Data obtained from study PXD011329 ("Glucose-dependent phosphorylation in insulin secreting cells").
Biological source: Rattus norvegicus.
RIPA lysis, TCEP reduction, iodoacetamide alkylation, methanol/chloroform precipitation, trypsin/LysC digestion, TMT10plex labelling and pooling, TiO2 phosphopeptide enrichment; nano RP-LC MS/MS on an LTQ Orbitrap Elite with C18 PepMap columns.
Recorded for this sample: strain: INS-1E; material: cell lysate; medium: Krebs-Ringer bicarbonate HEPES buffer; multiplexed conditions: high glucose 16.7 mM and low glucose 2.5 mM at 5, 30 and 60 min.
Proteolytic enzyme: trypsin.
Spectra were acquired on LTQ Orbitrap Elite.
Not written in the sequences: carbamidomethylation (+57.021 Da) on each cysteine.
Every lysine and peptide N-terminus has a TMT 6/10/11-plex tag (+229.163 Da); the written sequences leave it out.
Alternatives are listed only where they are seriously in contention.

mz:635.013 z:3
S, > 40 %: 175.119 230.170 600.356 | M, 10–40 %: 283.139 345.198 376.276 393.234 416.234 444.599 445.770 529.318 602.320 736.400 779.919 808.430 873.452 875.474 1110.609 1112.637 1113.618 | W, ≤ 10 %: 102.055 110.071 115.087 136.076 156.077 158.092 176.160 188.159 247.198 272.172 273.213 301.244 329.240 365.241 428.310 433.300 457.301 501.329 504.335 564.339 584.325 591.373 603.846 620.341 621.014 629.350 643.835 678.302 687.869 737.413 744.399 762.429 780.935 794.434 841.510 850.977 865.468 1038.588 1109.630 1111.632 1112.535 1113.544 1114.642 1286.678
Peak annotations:
175.119 → y1
736.400 → y6
687.869 → y12 2+
744.399 → y13 2+
779.919 → y14 2+
345.198 → b1
416.234 → b2
529.318 → b3
600.356 → b4
584.325 → b9 2+
158.092 → y1-NH3
875.474 → y7-NH3
643.835 → y11-NH3 2+
865.468 → b7-NH3
501.329 → a3
283.139 → internal PGQ
102.055 → imm(E)
136.076 → imm(Y)
230.170 → whole tag
Best hit: DALAPGQERPYSTIR (99%)
Modifications: only the fixed ones
Molecular formula: C80[13C]4H136N23[15N]O26
Monoisotopic mass: 1902.0162 Da
Explained intensity: 48%
From protein: Proline-, glutamic acid- and leucine-rich protein 1 (Pelp1, Q56B11)
Taxon: Rattus norvegicus
Precursor neutral mass: 1902.017 Da
Stretches of unproven order: P5-R9, P10-I14